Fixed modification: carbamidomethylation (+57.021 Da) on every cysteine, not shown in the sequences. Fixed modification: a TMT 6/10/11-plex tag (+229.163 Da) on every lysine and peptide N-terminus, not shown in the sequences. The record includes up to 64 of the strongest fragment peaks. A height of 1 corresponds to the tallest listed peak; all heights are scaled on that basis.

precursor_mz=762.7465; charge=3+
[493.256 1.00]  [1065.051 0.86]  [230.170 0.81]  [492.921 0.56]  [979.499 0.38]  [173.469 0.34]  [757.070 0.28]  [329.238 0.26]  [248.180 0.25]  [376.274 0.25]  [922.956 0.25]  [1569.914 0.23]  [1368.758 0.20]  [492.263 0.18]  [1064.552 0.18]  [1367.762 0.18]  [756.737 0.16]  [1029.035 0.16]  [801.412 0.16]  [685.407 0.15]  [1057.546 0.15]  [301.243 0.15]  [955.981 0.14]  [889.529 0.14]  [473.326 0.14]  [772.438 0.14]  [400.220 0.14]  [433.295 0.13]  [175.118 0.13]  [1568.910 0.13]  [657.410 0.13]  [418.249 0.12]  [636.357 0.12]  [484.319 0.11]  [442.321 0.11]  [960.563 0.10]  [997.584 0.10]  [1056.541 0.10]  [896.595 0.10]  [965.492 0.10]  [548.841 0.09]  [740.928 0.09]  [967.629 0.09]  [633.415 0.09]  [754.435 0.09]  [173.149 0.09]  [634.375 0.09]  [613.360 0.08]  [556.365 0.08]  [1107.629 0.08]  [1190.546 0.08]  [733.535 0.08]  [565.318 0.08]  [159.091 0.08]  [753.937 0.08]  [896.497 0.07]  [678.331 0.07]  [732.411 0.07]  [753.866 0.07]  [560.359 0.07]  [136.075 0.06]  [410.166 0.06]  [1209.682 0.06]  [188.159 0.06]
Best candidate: VLNESCEEEAYKK, 0.99
Chemical formula: C91[13C]12H167N20[15N]3O32S
Error: -0.2 ppm
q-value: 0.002
Protein match: 40S ribosomal protein S12 (CTHT_0070080, G0SHH9)
Protein's organism: Chaetomium thermophilum
Neutral mass: 2285.218 Da
Specificity: one end was not made by the enzyme
Residues the ladder does not order: C6-E7
Peak labels: 136.075 imm(Y); 230.170 intact tag; 301.243 a1; 329.238 b1; 376.274 y1; 442.321 b2; 484.319 y4++; 548.841 y5++; 556.365 b3; 613.360 y6++; 657.410 a4; 685.407 b4; 733.535 y2; 754.435 b5-H2O; 756.737 precursor-H2O+++; 757.070 precursor-NH3+++; 772.438 b5; 801.412 y9++; 896.595 y3; 922.956 y11++; 955.981 b12++; 967.629 y4; 979.499 y12++; 1190.546 b8

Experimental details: The sample under study is from Thermochaetoides thermophila. Experimental condition: strain: CGMCC 3.17990; material: mycelium; medium: CCM medium; time: 3 days growth; temperature: 30, 50 and 55 °C mixed in one TMT set; fraction: 8. Digestion: trypsin. Instrument = Q Exactive Plus; fragmentation = HCD.